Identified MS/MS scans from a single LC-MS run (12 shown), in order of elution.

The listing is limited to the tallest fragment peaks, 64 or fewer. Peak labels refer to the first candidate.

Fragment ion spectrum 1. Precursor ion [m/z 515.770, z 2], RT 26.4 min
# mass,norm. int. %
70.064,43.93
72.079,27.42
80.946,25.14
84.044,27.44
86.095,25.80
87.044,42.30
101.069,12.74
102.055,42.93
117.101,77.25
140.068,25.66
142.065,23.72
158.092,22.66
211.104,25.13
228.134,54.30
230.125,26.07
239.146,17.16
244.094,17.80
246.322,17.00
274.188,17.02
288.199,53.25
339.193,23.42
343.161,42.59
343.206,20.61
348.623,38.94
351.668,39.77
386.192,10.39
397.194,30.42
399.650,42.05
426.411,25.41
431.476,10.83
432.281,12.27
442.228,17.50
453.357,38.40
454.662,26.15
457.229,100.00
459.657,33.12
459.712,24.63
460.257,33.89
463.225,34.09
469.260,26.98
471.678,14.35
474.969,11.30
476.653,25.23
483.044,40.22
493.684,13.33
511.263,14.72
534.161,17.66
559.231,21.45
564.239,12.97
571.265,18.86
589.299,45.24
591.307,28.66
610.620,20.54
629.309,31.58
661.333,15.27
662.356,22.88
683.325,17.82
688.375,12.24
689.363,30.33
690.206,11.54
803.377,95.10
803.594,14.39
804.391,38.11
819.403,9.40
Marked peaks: {"imm(V)": 72.08, "imm(E-18)": 84.04, "imm(L/I)": 86.10, "imm(Q)": 101.07, "imm(E)": 102.06, "y1-17": 158.09, "b2-17": 211.10, "b2": 228.13, "y2": 288.20, "b3": 343.16, "b4": 442.23, "y8-18(2+)": 457.23, "y4": 460.26, "b5": 571.27, "y5": 589.30, "y6": 688.38, "y7": 803.38}
Proposed peptides:
- VQDVEGDIR (90%)
Modifications: none
Matched intensity: 36%
Stretches of unproven order: V1-Q2, G6-D7, I8-R9

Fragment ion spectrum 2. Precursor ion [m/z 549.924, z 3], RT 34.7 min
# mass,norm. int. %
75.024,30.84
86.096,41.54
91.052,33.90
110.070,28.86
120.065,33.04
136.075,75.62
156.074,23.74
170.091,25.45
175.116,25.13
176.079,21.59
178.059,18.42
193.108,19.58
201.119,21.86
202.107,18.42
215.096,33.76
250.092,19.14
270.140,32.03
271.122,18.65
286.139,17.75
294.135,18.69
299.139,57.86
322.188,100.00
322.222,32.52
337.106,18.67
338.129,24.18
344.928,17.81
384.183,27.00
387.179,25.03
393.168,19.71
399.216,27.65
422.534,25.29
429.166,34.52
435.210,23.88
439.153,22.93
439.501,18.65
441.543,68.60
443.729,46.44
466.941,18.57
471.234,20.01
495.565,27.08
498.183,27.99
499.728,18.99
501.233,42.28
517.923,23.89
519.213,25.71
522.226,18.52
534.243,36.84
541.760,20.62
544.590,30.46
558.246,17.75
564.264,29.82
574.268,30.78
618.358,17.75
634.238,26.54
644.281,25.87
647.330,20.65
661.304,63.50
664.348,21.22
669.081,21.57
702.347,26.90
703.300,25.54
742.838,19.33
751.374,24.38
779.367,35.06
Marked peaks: {"imm(L/I)": 86.10, "imm(H)": 110.07, "imm(Y)": 136.08, "y1": 175.12, "y4(2+)": 202.11, "a2": 299.14, "y7-17(2+)": 384.18, "int GHED": 439.15, "y5": 534.24, "y10(2+)": 564.26, "y6": 647.33, "y12(2+)": 661.30, "y13(2+)": 742.84}
Proposed peptides:
- YYGHEDVHLMNGGR (90%)
Modifications: none
Matched intensity: 25%
Stretches of unproven order: G3-H4, E5-H8, N11-G13

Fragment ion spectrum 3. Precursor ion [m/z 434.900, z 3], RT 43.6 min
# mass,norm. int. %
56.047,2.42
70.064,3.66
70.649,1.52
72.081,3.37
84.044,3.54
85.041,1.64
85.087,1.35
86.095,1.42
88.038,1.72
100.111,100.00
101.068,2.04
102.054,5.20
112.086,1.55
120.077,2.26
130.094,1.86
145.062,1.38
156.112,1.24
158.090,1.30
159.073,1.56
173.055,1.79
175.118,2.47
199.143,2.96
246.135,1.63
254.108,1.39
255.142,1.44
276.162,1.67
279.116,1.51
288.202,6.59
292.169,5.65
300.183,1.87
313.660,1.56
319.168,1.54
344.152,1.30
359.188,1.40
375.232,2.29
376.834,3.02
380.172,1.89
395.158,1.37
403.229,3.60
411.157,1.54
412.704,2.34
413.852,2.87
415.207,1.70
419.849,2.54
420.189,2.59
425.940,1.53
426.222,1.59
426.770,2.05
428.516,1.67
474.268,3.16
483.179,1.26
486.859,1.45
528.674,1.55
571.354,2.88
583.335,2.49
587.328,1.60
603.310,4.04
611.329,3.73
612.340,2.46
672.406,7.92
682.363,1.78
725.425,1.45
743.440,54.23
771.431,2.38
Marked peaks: {"imm(P)": 70.06, "imm(V)": 72.08, "imm(E-18)": 84.04, "imm(L/I)": 86.10, "imm(D)": 88.04, "a1": 102.05, "imm(R-17)": 112.09, "y1-17": 158.09, "y1": 175.12, "y2": 288.20, "y3": 403.23, "b7(2+)": 415.21, "y4": 474.27, "y10(2+)": 587.33, "y5": 603.31, "b5-18": 611.33, "b6-18": 682.36}
Proposed peptides:
- EFRPVAEADIR (90%)
Modifications: none
Matched intensity: 17%
Stretches of unproven order: F2-A6

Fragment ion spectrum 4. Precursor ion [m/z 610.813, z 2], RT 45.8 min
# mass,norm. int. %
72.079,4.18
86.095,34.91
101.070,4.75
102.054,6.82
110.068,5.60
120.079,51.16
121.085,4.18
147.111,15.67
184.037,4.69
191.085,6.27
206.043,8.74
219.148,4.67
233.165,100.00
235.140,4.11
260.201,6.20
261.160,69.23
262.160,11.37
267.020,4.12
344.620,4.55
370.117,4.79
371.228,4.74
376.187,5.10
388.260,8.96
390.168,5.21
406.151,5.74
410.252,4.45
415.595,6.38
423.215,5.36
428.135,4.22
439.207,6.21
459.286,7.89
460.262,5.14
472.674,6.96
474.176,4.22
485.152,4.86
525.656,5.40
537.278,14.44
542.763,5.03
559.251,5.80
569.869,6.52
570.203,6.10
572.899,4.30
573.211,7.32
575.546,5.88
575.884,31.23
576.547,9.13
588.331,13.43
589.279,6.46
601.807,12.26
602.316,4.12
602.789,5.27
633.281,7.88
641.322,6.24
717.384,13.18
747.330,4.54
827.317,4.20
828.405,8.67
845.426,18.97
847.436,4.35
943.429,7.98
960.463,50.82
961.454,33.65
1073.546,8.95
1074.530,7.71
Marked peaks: {"imm(L/I)": 86.10, "imm(Q)": 101.07, "imm(E)": 102.05, "imm(F)": 120.08, "imm(F) iso1": 121.09, "y1": 147.11, "a2": 233.17, "y2": 260.20, "b2": 261.16, "y3-17": 371.23, "b3": 376.19, "y3": 388.26, "y7(2+)": 423.22, "y4": 459.29, "y9(2+)": 537.28, "y5": 588.33, "precursor-18(2+)": 601.81, "b5": 633.28, "y6": 717.38, "y7-17": 828.41, "y7": 845.43, "b8-18": 943.43, "y8": 960.46, "y9": 1073.55, "b9": 1074.53}
Proposed peptides:
- FLDQEEAQLK (99%)
Modifications: none
Matched intensity: 64%
Stretches of unproven order: none

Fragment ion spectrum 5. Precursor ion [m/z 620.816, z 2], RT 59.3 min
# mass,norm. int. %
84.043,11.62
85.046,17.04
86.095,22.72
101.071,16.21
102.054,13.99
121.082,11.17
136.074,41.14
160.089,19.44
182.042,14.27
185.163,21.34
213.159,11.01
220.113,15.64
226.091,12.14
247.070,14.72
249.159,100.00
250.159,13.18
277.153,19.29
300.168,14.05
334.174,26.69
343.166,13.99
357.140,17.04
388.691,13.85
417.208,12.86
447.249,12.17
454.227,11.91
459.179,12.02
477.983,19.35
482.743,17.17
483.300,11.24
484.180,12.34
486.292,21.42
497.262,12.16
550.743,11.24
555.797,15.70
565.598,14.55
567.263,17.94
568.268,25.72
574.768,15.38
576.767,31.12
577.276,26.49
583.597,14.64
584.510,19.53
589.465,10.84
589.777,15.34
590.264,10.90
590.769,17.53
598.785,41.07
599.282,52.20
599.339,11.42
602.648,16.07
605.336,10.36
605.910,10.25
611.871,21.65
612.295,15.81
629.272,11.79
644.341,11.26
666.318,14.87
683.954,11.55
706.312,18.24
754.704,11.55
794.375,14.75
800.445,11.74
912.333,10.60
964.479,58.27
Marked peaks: {"imm(Q-17)": 84.04, "imm(L/I)": 86.10, "imm(Q)": 101.07, "imm(Y)": 136.07, "a2": 249.16, "b2": 277.15, "b3": 334.17, "y8(2+)": 482.74, "y5": 666.32, "y6": 794.38, "y8": 964.48}
Proposed peptides:
- YLGLQDYVNR (90%)
Modifications: none
Matched intensity: 28%
Stretches of unproven order: Y1-L2, D6-R10

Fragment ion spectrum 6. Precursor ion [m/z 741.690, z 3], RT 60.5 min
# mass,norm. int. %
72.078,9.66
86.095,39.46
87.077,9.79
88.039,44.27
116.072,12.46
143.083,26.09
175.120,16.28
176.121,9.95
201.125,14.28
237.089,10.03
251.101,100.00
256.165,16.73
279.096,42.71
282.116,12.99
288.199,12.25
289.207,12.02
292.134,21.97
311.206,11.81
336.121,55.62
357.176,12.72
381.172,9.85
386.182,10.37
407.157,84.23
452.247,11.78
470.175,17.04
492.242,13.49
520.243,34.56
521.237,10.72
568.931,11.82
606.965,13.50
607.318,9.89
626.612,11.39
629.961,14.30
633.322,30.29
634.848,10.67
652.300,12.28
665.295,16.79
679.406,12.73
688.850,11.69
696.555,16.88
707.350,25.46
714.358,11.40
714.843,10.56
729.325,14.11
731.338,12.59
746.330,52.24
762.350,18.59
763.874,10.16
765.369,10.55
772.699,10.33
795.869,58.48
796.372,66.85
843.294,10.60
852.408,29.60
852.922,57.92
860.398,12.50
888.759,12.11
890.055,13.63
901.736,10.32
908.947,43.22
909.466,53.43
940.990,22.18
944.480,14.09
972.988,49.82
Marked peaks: {"imm(V)": 72.08, "imm(L/I)": 86.10, "a1": 88.04, "y1": 175.12, "int VT": 201.13, "a2": 251.10, "b2": 279.10, "b3": 336.12, "b4": 407.16, "a5": 492.24, "b5": 520.24, "y4-17": 521.24, "b6": 633.32, "y13(2+)": 746.33, "y6": 762.35, "y14-64(2+)": 763.87, "y14(2+)": 795.87, "y14(2+) iso1": 796.37, "y15(2+)": 852.41, "y16(2+)": 908.95, "y17(2+)": 944.48, "y18(2+)": 972.99}
Proposed peptides:
- DYGALIVTTSHGVM(ox)SHYEAR (90%)
Modifications: oxidation on M14
Matched intensity: 56%
Stretches of unproven order: D1-Y2, T8-M14, S15-A19

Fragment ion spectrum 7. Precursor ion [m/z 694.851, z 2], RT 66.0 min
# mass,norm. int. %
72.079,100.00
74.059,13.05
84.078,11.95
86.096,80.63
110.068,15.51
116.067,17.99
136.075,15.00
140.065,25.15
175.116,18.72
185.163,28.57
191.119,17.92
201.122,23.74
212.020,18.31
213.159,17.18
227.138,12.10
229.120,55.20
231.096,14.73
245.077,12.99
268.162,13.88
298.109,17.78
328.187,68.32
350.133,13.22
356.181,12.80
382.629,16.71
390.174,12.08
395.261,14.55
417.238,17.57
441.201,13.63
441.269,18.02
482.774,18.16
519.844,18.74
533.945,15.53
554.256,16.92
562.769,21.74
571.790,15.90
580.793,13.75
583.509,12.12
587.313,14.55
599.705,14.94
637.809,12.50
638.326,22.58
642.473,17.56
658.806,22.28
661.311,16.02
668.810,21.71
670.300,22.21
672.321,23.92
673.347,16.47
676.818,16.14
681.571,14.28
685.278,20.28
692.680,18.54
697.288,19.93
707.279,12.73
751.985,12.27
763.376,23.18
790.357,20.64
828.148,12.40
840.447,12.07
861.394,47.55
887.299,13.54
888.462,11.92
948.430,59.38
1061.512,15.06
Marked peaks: {"imm(V)": 72.08, "imm(L/I)": 86.10, "y1": 175.12, "int VL-28": 185.16, "a2": 201.12, "int VL": 213.16, "b2": 229.12, "int ED": 245.08, "b3": 328.19, "y3": 417.24, "b4": 441.27, "y10-18(2+)": 571.79, "y10(2+)": 580.79, "y5": 661.31, "y6": 790.36, "y7": 861.39, "y8": 948.43, "y9": 1061.51}
Proposed peptides:
- LDVLSAEDELER (99%)
Modifications: none
Matched intensity: 45%
Stretches of unproven order: L1-D2, D8-E9, L10-E11

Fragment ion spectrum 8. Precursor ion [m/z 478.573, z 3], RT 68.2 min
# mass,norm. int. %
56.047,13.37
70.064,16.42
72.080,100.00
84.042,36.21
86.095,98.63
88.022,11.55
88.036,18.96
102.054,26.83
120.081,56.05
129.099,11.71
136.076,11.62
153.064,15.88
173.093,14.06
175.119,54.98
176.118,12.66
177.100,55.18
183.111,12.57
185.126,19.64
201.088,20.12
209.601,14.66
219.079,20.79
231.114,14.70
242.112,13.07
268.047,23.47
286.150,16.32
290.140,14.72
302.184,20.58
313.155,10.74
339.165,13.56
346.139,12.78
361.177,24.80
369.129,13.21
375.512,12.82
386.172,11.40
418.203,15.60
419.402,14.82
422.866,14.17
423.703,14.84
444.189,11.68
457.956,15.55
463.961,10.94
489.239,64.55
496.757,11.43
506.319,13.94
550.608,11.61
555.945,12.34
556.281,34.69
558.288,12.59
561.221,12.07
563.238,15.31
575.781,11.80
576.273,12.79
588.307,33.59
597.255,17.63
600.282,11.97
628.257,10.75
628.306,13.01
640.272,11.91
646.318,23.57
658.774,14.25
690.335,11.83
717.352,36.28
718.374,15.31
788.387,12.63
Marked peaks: {"imm(V)": 72.08, "imm(L/I)": 86.10, "imm(E)": 102.05, "imm(F)": 120.08, "int AE-28": 173.09, "y1": 175.12, "a2": 177.10, "int AL": 185.13, "int AE": 201.09, "y3": 361.18, "b5-18": 444.19, "y5": 489.24, "y6": 588.31, "b7-18": 628.31, "b7": 646.32, "b8": 717.35, "y8": 788.39}
Proposed peptides:
- GFDAAALAEVGAADR (90%)
Modifications: none
Matched intensity: 49%
Stretches of unproven order: G1-L7, G11-A12, A13-D14

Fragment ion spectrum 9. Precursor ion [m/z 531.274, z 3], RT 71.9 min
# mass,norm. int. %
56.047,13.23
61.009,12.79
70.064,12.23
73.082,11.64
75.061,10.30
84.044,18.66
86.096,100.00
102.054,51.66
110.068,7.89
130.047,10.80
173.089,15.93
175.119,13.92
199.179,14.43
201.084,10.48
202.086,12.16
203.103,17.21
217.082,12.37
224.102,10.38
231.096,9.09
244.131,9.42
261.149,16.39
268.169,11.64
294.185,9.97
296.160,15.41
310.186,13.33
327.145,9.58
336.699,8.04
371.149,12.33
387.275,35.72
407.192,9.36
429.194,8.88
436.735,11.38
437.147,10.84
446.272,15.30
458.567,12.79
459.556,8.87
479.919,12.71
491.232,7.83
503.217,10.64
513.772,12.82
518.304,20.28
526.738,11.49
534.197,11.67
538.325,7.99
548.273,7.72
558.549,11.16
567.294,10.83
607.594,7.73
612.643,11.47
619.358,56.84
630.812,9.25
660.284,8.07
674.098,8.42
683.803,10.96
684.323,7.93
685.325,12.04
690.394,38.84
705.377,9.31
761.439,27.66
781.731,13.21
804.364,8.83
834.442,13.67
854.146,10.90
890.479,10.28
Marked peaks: {"imm(E-18)": 84.04, "imm(L/I)": 86.10, "a1": 102.05, "a2": 173.09, "y1": 175.12, "b2": 201.08, "int TE-28": 203.10, "int ES": 217.08, "int TE": 231.10, "int AAT": 244.13, "b3-18": 296.16, "y5(2+)": 310.19, "y6-18(2+)": 336.70, "y3": 387.28, "y8-18(2+)": 436.74, "y4": 518.30, "y5": 619.36, "y12-18(2+)": 630.81, "b7-18": 684.32, "y6": 690.39, "y7": 761.44, "y8": 890.48}
Proposed peptides:
- EAIESATEAATMIVR (99%)
Modifications: none
Matched intensity: 53%
Stretches of unproven order: E1-A2, I3-T7, I13-V14

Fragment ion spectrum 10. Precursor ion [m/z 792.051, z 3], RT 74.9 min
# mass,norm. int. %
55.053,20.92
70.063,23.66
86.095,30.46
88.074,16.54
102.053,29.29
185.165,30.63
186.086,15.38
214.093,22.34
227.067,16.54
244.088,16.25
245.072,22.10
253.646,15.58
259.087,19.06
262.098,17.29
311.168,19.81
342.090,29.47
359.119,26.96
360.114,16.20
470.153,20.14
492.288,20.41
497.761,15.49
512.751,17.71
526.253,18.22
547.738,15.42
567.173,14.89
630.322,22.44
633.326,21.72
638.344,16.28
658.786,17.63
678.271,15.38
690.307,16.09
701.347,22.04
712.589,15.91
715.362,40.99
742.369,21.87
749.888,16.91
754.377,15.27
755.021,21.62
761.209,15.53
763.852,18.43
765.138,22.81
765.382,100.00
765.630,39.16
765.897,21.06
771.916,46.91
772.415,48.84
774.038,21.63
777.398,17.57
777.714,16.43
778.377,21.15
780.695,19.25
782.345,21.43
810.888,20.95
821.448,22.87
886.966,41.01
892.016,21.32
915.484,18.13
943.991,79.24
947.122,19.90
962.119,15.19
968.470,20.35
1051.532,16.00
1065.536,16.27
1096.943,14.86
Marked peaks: {"imm(P)": 70.06, "imm(L/I)": 86.10, "a1": 102.05, "b2-18": 227.07, "b2": 245.07, "b3-18": 342.09, "int DDQ": 359.12, "b4-18": 470.15, "y8(2+)": 497.76, "y11(2+)": 630.32, "y13(2+)": 715.36, "y14(2+)": 771.92, "y14(2+) iso1": 772.42, "y15(2+)": 821.45, "y16(2+)": 886.97, "y17(2+)": 915.48, "y18(2+)": 943.99, "y9": 1051.53, "y20(2+)": 1065.54}
Proposed peptides:
- EDDQGGMVIGLHAGPNGQIFYR (90%)
Modifications: none
Matched intensity: 38%
Stretches of unproven order: E1-D2, D3-Q4, G10-L11, H12-A13, P15-R22

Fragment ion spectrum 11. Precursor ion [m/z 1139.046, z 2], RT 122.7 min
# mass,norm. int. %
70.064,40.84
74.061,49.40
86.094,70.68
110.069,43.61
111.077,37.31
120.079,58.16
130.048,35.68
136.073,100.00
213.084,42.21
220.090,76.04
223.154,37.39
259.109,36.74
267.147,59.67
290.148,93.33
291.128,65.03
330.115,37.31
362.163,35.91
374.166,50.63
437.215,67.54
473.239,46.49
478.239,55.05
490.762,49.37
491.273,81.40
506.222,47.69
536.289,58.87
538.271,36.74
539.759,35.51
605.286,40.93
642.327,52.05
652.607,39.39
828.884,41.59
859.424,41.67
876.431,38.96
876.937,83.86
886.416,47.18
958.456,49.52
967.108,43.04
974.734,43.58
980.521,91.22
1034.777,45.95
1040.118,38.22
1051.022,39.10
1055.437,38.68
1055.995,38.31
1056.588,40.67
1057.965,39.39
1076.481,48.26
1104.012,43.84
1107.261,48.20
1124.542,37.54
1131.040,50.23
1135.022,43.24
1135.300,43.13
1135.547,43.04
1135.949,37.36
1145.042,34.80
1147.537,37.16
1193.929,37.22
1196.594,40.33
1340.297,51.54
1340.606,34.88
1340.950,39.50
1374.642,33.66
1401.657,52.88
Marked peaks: {"imm(L/I)": 86.09, "imm(F)": 120.08, "imm(Y)": 136.07, "y2": 220.09, "y3": 291.13, "y4": 362.16, "y6": 506.22, "y7": 605.29, "b8-17": 859.42, "b8": 876.43}
Proposed peptides:
- IEAYSQIADFLEEYVGSAASN (90%)
Modifications: none
Matched intensity: 19%
Stretches of unproven order: I1-A8, D9-Y14, G16-S17, S20-N21

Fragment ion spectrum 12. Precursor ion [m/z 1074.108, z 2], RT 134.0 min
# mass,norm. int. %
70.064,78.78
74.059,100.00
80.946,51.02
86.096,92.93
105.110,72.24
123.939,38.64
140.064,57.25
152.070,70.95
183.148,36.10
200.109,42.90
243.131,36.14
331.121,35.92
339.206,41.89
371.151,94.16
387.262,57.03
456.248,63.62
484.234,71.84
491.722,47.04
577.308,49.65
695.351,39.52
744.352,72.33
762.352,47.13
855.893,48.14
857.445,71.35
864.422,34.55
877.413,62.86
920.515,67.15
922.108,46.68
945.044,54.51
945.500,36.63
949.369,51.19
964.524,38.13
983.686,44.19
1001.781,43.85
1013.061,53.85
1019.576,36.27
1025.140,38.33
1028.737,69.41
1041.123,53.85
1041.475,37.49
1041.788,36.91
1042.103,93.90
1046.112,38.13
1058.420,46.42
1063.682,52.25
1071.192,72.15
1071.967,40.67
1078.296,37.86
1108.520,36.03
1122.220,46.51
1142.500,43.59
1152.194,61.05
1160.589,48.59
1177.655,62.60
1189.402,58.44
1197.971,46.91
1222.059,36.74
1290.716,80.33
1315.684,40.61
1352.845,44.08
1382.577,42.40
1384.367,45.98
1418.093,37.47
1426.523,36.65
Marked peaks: {"imm(P)": 70.06, "imm(T)": 74.06, "imm(L/I)": 86.10, "a2": 183.15, "y3": 387.26, "b5": 484.23, "b7": 744.35, "b8": 857.45, "y8": 920.52, "y9": 1019.58, "y11": 1177.66, "y12": 1290.72}
Proposed peptides:
- LPGDTLM(ox)ILGTVIYAADLVR (90%)
Modifications: oxidation on M7
Matched intensity: 25%
Stretches of unproven order: L1-T5, L6-M7, G10-T11, I13-D17, L18-R20

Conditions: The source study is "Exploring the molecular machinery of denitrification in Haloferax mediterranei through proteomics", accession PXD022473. This sample is of Haloferax mediterranei ATCC 33500 origin. Experimental condition: strain: R-4 (ATCC 33500); material: membrane fraction (detergent micelles); genotype: wild type; treatment: anaerobic with 50 mM nitrate (denitrifying); time: 6 days anaerobic incubation; medium: 20% salt water with 0.5% yeast extract; extract: Triton X-100 solubilised membrane proteins; method: reversed-phase peptide LC, positive ESI QTOF, Auto MS/MS. The proteins had been digested by trypsin. The method of fragmentation was CID.